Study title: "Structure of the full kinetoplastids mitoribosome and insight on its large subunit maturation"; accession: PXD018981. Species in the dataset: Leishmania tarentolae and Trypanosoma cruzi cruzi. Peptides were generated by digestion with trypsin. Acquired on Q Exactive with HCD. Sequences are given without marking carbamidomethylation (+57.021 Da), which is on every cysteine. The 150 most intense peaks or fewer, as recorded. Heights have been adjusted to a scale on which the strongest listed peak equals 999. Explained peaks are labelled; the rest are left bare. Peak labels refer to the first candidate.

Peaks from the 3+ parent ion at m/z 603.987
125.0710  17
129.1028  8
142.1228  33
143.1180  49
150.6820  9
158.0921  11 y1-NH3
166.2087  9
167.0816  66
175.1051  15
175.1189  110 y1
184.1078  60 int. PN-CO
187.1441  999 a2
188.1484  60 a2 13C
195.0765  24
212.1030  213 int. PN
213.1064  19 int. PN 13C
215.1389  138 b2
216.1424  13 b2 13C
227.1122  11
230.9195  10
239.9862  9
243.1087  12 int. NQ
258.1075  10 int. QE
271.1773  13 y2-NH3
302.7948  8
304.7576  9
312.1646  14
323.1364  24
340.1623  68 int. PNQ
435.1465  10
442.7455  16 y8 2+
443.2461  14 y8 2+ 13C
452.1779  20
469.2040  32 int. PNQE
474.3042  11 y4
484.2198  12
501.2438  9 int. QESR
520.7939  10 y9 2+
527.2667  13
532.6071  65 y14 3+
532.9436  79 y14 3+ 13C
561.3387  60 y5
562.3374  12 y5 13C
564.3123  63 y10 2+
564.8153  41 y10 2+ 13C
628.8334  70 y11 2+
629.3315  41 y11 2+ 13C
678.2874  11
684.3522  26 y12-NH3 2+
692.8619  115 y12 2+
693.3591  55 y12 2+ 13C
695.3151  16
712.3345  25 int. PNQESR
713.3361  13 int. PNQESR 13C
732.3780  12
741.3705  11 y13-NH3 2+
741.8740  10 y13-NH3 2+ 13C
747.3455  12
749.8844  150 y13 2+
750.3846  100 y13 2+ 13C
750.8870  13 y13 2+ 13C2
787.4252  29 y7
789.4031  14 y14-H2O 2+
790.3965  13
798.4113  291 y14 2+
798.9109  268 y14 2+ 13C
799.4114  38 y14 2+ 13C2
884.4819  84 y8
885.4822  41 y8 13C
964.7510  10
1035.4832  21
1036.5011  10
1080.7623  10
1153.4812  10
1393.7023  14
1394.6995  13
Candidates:
#1 TLPNQESRPPESSVLR (confident, 99%)
Mods: none
Molecular formula: C76H128N24O27
Matched intensity: 87%
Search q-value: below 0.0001
Protein: Uncharacterized protein (LtaPh_2706400, A0A640KK59)
Position in protein: 96-111
Species: Leishmania tarentolae
Neutral mass: 1808.939 Da